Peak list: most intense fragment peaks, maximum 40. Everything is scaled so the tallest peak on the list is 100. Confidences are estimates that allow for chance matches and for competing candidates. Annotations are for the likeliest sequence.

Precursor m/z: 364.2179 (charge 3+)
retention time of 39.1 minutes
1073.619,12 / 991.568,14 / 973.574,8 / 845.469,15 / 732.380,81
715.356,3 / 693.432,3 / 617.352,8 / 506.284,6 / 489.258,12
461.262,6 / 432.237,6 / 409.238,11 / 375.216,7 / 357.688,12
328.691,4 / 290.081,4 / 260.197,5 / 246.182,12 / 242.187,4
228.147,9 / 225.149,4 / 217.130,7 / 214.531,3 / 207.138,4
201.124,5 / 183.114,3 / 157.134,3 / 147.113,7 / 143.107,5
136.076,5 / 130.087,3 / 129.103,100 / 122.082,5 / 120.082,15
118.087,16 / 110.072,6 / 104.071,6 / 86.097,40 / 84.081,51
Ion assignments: y1 +V = 118.09, y2 +K = 246.18, b2 +RA = 228.15, b3 +F = 375.22, b4 +G = 432.24, b5 +G = 489.26, b6 +K = 617.35, b7 +D = 732.38, b8 +I = 845.47, b9 +K = 973.57, b7-NH3 = 715.36, b7-H2O^2+ = 357.69, a5 = 461.26, int. IK = 242.19, imm. K-NH3 = 84.08, imm. L/I = 86.10, imm. F = 120.08
Best candidate: RAFGGKDIKV
Certainty: 99%
Formula: C49H83N15O13
Monoisotopic mass: 1089.6295 Da
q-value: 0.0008
Protein match: Cleavage and polyadenylation specificity factor subunit 2 (CPSF2, Q9P2I0)
Location: 579-588
Species: Homo sapiens
Order taken from the database: R1-A2

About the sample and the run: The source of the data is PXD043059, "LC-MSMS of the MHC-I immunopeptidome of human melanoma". Sample from Homo sapiens. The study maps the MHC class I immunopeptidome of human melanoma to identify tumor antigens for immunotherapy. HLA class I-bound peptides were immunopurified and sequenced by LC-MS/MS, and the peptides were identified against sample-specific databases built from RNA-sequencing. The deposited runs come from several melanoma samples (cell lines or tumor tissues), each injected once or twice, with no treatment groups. Experimental condition: extract: MHC class I immunoprecipitated peptides. The peptides under study were measured in the absence of a protease digestion step. Mass spectrometer: orbitrap.